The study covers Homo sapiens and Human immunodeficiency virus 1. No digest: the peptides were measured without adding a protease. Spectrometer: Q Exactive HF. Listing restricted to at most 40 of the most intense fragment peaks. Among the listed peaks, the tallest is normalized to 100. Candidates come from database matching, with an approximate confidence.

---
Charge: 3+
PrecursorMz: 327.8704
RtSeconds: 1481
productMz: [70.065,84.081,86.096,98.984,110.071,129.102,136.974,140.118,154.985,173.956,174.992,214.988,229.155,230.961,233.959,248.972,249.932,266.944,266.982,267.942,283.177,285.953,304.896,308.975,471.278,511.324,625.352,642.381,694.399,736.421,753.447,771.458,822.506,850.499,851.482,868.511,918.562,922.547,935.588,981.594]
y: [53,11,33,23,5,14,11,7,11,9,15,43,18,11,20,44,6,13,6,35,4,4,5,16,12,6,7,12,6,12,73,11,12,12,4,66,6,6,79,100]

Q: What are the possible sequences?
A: RASRPGKPL (near certain, 99%)

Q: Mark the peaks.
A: Imm-P = 70.065, Imm-K-NH3 = 84.081, Imm-L/I = 86.096, y2 = 229.155, internal PGK = 283.177, b4 = 471.278, y5 = 511.324, b6 = 625.352, b7-NH3 = 736.421, b7 = 753.447, a8 = 822.506, b8 = 850.499, precursor = 981.594

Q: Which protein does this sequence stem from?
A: DNA repair endonuclease XPF (ERCC4, Q92889, Homo sapiens), residues 595 to 603.